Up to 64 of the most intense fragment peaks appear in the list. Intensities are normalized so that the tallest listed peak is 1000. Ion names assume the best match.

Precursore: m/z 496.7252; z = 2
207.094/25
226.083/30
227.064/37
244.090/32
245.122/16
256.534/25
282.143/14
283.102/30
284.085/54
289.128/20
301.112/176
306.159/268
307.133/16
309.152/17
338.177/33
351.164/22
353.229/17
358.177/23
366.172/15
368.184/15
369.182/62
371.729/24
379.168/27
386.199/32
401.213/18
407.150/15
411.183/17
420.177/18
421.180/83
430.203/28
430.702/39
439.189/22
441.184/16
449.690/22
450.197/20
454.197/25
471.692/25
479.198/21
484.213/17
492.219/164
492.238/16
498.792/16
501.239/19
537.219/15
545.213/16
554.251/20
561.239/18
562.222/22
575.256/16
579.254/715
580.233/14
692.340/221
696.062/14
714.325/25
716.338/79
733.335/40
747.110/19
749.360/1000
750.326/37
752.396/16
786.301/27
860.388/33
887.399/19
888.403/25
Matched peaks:
m/z 306.159: y2
m/z 421.180: y3
m/z 492.219: y4
m/z 579.254: y5
m/z 692.340: y6
m/z 749.360: y7
m/z 244.090: b2
m/z 301.112: b3
m/z 501.239: b5
m/z 289.128: y2-NH3
m/z 561.239: y5-H2O
m/z 562.222: y5-NH3
m/z 366.172: y7-H2O²⁺
m/z 860.388: y8-NH3
m/z 430.203: y8-H2O²⁺
m/z 430.702: y8-NH3²⁺
m/z 226.083: b2-H2O
m/z 227.064: b2-NH3
m/z 283.102: b3-H2O
m/z 284.085: b3-NH3
m/z 484.213: b5-NH3
m/z 554.251: b6-H2O
Match: DQGLSADMR
How sure: 99%
Mods: none
Molecular formula: C38H65N13O16S
Calculated mass: 991.4393 Da
Error: -3.5 ppm
Explained intensity: 76%
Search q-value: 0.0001
Protein: Aminopeptidase N (pepN, P37893)
Species: Caulobacter vibrioides
Observed mass: 991.436 Da

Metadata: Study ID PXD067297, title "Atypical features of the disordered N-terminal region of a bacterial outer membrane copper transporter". Species sampled: Caulobacter vibrioides NA1000. The sample: strain: NA1000; medium: PYE. Cleavage enzyme: trypsin. Instrument of acquisition: timsTOF Pro.